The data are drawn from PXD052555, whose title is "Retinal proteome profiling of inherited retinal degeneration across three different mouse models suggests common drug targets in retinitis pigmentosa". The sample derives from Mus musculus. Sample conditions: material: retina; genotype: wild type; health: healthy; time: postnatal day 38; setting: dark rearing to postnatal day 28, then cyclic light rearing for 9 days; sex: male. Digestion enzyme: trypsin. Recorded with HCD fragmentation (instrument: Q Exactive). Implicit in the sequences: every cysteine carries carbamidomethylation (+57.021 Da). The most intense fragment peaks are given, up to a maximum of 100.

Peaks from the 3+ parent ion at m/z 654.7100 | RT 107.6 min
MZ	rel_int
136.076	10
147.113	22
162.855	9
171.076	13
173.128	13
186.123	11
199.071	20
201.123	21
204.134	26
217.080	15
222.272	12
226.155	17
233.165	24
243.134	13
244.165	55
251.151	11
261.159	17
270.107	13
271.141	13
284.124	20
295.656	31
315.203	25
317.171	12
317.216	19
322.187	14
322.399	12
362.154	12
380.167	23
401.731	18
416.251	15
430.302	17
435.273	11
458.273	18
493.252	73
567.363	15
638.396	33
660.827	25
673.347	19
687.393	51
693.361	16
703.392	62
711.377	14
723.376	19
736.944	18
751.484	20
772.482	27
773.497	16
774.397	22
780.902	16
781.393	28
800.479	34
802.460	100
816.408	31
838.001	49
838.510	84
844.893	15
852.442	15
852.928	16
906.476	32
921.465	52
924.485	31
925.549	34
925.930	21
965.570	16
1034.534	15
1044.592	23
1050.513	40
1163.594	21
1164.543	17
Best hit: ESAPARVVNLSSIAHLIGK
Estimated probability: 99%
PTMs: none; Precursor mass error: +1.2 ppm; Share of listed intensity explained: 29%; Bond coverage: 13 of 18; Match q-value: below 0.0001; Source protein: Retinol dehydrogenase 12 (Rdh12, Q8BYK4); Position in protein: 164-182; Taxon: Mus musculus; Measured neutral mass: 1961.108 Da; Residues the ladder does not order: E1-S2, P4-V7, V8-N9
Assignments: 147.113 is y1, 186.123 is y2-H2O, 199.071 is b2-H2O, 204.134 is y2, 217.080 is b2, 270.107 is b3-H2O, 317.216 is y3, 322.187 is internal IAH, 430.302 is y4, 435.273 is internal IAHL, 567.363 is y5, 638.396 is y6, 693.361 is b7-H2O, 711.377 is b7, 751.484 is y7, 838.001 is y16²⁺, 838.510 is y8, 906.476 is b9-H2O, 924.485 is b9, 925.549 is y9